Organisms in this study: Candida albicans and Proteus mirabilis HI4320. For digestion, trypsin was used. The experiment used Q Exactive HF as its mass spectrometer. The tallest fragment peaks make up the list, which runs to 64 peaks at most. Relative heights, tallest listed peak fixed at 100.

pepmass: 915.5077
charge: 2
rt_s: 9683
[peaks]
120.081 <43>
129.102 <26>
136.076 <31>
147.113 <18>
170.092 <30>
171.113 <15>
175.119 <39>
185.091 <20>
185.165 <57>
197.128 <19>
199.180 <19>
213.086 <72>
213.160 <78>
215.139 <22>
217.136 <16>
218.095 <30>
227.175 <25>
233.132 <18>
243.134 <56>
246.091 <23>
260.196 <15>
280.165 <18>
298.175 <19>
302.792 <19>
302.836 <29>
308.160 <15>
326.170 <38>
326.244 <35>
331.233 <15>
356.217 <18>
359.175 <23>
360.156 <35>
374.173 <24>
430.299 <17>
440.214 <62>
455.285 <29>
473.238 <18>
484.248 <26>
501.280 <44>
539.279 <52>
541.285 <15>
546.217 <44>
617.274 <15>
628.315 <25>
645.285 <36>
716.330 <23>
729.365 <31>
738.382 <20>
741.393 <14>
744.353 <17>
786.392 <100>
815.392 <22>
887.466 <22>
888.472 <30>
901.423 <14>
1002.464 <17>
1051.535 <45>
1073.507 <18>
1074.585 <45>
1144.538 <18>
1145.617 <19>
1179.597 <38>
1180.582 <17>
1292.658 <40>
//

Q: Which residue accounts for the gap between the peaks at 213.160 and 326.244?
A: The residue mass of leucine or isoleucine (L/I) is 113.084, which matches the gap of 113.084.

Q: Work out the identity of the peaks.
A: F immonium (120.08), y1-H2O (129.10), y1 (147.11), a2 (185.17), b2 (213.16), y2 (260.20), b3 (326.24), y3 (331.23), y4 (430.30), b4 (455.29), y10 (1074.59), y11 (1145.62)

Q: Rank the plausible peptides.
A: VILEMVAPFDGEVVALK
Reliability: high